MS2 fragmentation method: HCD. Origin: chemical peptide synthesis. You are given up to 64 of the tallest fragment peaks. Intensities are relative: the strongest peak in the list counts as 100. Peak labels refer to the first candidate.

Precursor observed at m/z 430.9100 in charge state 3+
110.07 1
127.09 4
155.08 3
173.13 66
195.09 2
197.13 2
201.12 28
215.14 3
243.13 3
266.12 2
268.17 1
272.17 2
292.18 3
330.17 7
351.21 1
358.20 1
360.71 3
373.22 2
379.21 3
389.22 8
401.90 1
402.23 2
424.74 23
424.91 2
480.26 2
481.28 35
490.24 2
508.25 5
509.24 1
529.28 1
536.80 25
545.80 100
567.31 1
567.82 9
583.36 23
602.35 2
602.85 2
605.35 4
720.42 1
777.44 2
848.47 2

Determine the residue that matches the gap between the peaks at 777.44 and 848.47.
A difference of 71.03 is observed; it matches alanine (A), residue mass 71.04.

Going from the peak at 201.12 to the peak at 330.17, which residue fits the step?
The difference is 129.05, which corresponds to glutamate (E), residue mass 129.04.

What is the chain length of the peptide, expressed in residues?
The peptide has 12 residues.

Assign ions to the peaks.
[(110.07, "immonium H"), (173.13, "a2"), (195.09, "int GH"), (197.13, "int LT-H2O"), (201.12, "b2"), (215.14, "int LT"), (243.13, "int LE"), (266.12, "int AGH"), (272.17, "y2"), (292.18, "y5^2"), (330.17, "b3"), (360.71, "y6^2"), (373.22, "y3"), (379.21, "int LAGH"), (389.22, "y7^2"), (401.90, "y11^3"), (402.23, "y11^3+i"), (424.74, "y8^2"), (424.91, "p-H2O^3"), (481.28, "y9^2"), (536.80, "y10-H2O^2"), (545.80, "y10^2"), (583.36, "y5"), (602.35, "y11^2"), (602.85, "y11^2+i"), (720.42, "y6"), (777.44, "y7"), (848.47, "y8")]

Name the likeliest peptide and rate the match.
- SLELAGHPLTPR, 99%